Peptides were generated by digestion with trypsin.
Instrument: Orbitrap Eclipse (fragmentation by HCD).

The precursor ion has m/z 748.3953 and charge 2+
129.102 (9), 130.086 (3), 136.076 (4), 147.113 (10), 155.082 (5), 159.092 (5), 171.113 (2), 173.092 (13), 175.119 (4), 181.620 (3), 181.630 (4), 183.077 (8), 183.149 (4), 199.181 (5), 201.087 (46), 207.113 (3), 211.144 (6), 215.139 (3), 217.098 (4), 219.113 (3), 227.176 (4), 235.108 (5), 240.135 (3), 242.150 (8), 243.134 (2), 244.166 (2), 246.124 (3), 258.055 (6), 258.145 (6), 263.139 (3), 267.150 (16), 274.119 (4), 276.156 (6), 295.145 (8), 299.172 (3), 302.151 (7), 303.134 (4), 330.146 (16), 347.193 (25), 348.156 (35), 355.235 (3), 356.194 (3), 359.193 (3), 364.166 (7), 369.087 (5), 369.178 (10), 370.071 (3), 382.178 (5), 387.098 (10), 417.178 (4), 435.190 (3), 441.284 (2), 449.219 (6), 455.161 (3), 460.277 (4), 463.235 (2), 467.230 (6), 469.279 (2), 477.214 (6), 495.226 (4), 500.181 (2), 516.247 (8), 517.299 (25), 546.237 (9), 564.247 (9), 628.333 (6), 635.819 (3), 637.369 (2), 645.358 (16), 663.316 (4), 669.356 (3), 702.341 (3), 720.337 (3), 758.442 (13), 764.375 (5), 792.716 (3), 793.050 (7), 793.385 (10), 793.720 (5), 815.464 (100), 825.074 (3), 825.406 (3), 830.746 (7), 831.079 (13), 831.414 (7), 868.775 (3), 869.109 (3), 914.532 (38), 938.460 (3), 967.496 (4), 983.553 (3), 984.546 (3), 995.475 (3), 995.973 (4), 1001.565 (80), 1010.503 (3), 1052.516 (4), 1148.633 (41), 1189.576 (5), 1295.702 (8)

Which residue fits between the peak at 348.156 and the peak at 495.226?
The separation is 147.070, consistent with phenylalanine (F) at residue mass 147.068.

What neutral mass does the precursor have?
Taking the proton mass 1.00728 off the m/z and then multiplying by 2 gives 1494.776 Da.

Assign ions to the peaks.
y1-H2O (129.102); y1-NH3 (130.086); y1 (147.113); int. GL (171.113); a2 (173.092); b2-H2O (183.077); b2 (201.087); int. FS-CO (207.113); int. FS-H2O (217.098); int. AF (219.113); int. FS (235.108); int. LQ (242.150); y2-H2O (258.145); int. FF-CO (267.150); y2 (276.156); int. FF (295.145); int. GLQ (299.172); b3-H2O (330.146); y3 (347.193); b3 (348.156); int. GLQG (356.194); int. FFS-H2O (364.166); int. FFS (382.178); y4 (460.277); a4 (467.230); b4-H2O (477.214); b4 (495.226); y5 (517.299); b5-H2O (564.247); y6-NH3 (628.333); y6 (645.358); b6-H2O (663.316); b7-H2O (720.337); y7 (758.442); y8 (815.464); y9 (914.532); y10-H2O (983.553); y10-NH3 (984.546); y10 (1001.565); y11 (1148.633); y12 (1295.702)

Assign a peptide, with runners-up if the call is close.
EAFFSVGLQGIAEK
How sure: 99%

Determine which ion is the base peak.
What appears at m/z 815.464 is y8, namely the last 8 residues (GLQGIAEK), charge 1+.